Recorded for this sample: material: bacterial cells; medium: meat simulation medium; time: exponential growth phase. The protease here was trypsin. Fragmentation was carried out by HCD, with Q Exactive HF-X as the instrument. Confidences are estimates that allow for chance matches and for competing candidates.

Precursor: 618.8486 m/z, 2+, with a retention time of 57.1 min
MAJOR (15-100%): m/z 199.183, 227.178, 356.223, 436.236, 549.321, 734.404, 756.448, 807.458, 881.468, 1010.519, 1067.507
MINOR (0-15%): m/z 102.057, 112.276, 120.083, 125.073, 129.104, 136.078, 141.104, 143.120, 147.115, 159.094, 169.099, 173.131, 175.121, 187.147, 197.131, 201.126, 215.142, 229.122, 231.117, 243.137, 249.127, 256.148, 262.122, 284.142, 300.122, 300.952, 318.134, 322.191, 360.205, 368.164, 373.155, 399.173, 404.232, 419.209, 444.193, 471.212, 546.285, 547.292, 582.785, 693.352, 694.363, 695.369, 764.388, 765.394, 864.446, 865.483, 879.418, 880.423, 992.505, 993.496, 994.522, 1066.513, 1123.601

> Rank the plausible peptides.
LLEFNAINFR, probability 99%

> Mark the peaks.
102.057 immonium E | 120.083 immonium F | 175.121 y1 | 199.183 a2 | 215.142 int(LE-CO) | 227.178 b2 | 243.137 int(LE) | 262.122 int(FN) | 322.191 y2 | 356.223 b3 | 419.209 y3-NH3 | 436.236 y3 | 549.321 y4 | 734.404 y6 | 864.446 y7-NH3 | 881.468 y7 | 992.505 y8-H2O | 993.496 y8-NH3 | 1010.519 y8 | 1123.601 y9

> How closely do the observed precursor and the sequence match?
theoretical_mz=618.8404; error=+13.2 ppm.

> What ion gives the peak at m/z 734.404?
mz=734.404; ion=y6; description=the last 6 residues (NAINFR), charge 1+